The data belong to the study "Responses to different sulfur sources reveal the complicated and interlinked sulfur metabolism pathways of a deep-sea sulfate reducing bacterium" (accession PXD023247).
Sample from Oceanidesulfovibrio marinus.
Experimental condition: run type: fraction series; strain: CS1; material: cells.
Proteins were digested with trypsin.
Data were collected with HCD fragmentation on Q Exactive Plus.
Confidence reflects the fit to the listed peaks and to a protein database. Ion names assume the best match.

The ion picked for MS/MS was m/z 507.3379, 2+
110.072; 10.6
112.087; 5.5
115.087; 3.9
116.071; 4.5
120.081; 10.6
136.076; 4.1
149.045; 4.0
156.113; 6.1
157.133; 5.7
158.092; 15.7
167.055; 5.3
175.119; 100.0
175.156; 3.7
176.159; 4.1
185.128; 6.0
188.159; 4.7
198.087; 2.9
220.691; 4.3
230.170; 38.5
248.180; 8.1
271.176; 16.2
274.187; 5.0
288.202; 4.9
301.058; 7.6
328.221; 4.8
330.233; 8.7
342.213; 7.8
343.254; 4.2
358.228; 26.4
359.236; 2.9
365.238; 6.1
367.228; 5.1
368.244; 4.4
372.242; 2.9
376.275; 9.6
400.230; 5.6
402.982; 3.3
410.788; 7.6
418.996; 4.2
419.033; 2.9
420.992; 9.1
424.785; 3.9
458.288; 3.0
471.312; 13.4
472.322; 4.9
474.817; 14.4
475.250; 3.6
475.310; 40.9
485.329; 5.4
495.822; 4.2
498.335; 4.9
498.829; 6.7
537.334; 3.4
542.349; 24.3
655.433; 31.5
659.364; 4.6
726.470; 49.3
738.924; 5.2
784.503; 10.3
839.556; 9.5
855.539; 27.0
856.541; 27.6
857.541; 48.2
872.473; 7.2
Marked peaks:
* 112.09 = immonium R-NH3
* 157.13 = int(IA-CO)
* 158.09 = y1-NH3
* 175.12 = y1
* 185.13 = int(IA)
* 230.17 = tag ion
* 271.18 = y2-NH3
* 288.20 = y2
* 330.23 = a1
* 342.21 = y3-NH3
* 358.23 = b1
* 359.24 = y3
* 471.31 = b2
* 472.32 = y4
* 498.34 = precursor-H2O 2+
* 542.35 = b3
* 655.43 = b4
* 726.47 = b5
* 839.56 = b6
Candidate: [+229.1629]-QIALAIR
Estimated probability: 0.99
Chemical formula: C43[13C]4H85N12[15N]O11
Calculated monoisotopic mass: 1012.6596 Da
Cleavages seen: 6 of 6
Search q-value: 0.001
Organism: Oceanidesulfovibrio marinus
Measured neutral mass: 1012.661 Da
Residues the ladder does not order: none